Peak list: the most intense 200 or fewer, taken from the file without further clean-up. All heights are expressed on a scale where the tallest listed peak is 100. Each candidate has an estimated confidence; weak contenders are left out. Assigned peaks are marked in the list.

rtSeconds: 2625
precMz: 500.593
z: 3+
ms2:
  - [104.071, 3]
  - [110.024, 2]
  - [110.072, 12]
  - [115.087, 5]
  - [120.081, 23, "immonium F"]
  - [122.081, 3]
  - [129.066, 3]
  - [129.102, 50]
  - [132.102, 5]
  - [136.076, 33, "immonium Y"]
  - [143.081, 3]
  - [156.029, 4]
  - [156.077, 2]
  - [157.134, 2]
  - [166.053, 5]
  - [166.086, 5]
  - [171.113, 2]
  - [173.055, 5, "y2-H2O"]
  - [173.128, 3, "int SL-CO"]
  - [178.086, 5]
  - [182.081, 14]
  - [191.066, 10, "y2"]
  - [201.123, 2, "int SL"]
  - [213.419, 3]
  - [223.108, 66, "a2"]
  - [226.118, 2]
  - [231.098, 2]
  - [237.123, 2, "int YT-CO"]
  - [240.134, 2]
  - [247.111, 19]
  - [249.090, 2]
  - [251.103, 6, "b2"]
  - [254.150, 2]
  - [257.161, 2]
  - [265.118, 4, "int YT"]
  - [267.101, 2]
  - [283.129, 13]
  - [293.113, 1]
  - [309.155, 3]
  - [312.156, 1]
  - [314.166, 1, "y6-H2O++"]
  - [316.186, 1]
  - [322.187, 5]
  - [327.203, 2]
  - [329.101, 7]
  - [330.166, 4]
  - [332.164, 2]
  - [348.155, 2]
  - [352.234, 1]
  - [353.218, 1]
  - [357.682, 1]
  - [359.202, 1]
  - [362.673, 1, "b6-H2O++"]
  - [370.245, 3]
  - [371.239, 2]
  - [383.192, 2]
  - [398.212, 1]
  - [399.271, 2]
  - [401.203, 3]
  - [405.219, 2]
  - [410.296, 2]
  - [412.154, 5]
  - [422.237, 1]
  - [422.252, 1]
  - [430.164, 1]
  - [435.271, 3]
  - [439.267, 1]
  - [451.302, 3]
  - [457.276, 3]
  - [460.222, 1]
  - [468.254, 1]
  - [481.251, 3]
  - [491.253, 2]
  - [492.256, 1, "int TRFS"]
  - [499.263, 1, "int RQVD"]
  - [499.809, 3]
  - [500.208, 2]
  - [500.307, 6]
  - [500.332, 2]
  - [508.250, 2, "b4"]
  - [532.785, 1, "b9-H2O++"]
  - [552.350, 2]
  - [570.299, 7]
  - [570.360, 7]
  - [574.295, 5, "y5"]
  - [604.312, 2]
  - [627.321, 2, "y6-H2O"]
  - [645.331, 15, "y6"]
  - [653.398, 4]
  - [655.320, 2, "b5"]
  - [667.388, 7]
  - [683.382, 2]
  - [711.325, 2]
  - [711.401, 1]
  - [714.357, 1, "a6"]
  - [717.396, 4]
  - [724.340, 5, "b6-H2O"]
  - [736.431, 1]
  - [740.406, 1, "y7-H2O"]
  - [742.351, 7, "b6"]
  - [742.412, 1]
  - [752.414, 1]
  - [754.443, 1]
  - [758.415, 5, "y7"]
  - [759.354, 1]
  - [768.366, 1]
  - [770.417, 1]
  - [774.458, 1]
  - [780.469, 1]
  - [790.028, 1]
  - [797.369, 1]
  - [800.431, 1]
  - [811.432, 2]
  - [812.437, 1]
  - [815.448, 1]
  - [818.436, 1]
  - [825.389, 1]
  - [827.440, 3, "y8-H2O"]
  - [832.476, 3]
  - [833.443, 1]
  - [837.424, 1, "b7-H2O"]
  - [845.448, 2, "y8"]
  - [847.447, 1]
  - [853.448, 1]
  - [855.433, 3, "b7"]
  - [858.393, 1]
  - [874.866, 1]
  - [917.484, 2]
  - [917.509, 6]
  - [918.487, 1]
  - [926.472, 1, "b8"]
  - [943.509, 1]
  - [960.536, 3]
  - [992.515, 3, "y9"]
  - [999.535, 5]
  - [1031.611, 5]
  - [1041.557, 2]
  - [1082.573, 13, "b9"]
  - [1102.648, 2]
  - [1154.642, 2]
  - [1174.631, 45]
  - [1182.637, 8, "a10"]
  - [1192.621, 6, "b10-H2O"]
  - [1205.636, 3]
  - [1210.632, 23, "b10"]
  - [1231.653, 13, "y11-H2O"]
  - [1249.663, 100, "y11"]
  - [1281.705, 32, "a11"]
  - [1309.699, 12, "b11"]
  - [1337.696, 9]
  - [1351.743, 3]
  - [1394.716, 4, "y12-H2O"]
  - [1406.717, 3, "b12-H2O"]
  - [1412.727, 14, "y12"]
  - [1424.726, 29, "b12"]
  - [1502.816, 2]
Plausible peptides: {"SYTRFSLARQVDG": "near certain, 99%"}
Modified residues: none
Molecular formula: C65H102N20O21
Monoisotopic mass: 1498.7528 Da
Cleavages seen: 11 of 12
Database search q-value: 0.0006
From protein: Transferrin receptor protein 1 (TFRC, P02786)
Organism: Homo sapiens

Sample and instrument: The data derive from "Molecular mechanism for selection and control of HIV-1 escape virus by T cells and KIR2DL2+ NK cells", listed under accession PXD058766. Organisms in this study: Homo sapiens and Human immunodeficiency virus 1. Conditions of this sample: strain: CD4.221-C*12:02; material: B lymphoblastoid cells; treatment: HIV-1 NL4-3 PolV472A infection; genotype: virus Pol V472A mutant; time: 3 days post infection; extract: HLA class I peptides (W6/32 immunoprecipitation); fraction: even fraction pool. The experiment did not involve protease digestion of the sample. The measurements were made on Q Exactive HF.